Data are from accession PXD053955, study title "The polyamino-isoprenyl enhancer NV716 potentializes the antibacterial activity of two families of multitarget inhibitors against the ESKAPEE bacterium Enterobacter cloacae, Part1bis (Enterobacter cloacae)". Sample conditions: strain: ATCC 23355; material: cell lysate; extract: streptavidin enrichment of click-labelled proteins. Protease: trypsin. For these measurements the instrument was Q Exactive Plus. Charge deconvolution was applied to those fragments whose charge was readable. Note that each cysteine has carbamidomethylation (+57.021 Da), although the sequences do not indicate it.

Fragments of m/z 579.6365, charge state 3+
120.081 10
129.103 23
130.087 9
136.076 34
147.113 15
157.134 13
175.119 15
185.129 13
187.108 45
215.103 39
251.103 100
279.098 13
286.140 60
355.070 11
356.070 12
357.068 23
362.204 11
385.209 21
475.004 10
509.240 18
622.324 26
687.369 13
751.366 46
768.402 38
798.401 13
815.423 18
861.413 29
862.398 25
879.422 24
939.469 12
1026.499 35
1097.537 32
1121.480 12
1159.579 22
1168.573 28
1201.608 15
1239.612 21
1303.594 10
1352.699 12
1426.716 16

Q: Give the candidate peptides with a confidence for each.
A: DVAVIAAASGNPHSATQK - 99%

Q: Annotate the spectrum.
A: 129.103: y1-H2O; 130.087: y1-NH3; 147.113: y1; 157.134: IA-CO internal; 185.129: IA internal; 187.108: a2; 215.103: b2; 286.140: b3; 385.209: b4; 768.402: y7; 939.469: y9; 1026.499: y10; 1097.537: y11; 1168.573: y12; 1239.612: y13; 1352.699: y14

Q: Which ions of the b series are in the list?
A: b2, b3 and b4.

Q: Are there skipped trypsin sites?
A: There are none.

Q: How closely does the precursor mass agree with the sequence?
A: The theoretical value, m/z 579.6357, yields a relative error of +1.4 ppm.